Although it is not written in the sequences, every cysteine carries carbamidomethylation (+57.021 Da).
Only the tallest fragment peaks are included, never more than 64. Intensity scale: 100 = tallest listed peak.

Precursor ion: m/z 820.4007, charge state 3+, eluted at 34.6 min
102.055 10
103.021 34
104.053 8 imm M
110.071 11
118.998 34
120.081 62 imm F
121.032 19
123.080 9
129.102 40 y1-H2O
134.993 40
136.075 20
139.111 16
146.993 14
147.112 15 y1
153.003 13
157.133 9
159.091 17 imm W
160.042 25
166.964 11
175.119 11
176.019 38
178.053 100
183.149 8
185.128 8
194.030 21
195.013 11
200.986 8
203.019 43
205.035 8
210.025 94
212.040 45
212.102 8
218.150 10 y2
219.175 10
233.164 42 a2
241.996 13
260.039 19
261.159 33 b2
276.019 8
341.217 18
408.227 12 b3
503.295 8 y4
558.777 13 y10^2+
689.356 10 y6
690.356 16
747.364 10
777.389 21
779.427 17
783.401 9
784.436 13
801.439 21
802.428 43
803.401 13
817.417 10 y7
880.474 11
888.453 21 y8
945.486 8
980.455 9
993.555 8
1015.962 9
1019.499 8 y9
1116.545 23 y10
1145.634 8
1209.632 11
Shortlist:
  FLFVDKNFMNSPMAQADWVAK (confidence 0.99)
Mods: none
Molecular formula: C114H167N27O30S2
Calculated mass: 2458.1814 Da
Precursor mass error: -0.4 ppm
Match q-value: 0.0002
Source protein: Myosin-11 (Myh11, O08638)
Protein positions: 13-33
Species: Mus musculus
Order not fixed by the main ion series: F1-L2, V4-S11, A16-D17, W18-V19

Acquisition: The sample derives from Mus musculus. Sample conditions: strain: C57BL/6; material: testis lysate; treatment: anti-TSSK2 immunoprecipitation; extract: co-immunoprecipitation on Protein G beads. Digestion protease: trypsin. Instrument used: Q Exactive HF. Fragmentation used: HCD.